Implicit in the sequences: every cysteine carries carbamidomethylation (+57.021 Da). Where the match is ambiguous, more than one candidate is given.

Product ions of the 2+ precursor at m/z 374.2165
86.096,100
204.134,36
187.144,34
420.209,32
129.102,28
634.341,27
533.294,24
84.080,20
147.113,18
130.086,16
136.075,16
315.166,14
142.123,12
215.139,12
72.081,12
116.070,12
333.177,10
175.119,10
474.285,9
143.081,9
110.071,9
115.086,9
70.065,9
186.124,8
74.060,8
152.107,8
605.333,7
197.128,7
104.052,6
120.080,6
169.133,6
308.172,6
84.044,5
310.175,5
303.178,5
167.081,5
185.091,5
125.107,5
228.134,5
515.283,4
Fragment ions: immonium L/I 86.096, y2 204.134, a2 187.144, y4 420.209, y1-18 129.102, y6 634.341, y5 533.294, immonium K-17 84.080, y1 147.113, y1-17 130.086, y3-18 315.166, b2 215.139, y3 333.177, y2-18 186.124, immonium T 74.060, b2-18 197.128, immonium E-18 84.044, y5-18 515.283
Hits:
* LTLSEGK, 0.99
Calculated monoisotopic mass: 746.4174 Da
Mass error: +1.4 ppm
Share of listed intensity explained: 70%
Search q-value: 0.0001
Protein match: EF-hand domain-containing protein (TGME49_230350, A0A125YWX8)
Protein positions: 1196-1202
Organism: Toxoplasma gondii

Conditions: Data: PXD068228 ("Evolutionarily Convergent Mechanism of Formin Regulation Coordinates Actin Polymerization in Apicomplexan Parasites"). The sample originates from Toxoplasma gondii ME49. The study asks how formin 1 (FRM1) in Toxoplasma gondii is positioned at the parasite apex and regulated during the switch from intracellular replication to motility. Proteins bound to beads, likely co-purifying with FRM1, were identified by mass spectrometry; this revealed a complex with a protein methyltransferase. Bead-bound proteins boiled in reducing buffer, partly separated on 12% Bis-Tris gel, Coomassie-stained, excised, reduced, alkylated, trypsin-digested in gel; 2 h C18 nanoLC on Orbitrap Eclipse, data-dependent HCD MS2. Sample details: strain: ME49; extract: in-gel tryptic digest. Enzyme used for proteolysis: trypsin. Instrument: Orbitrap Eclipse.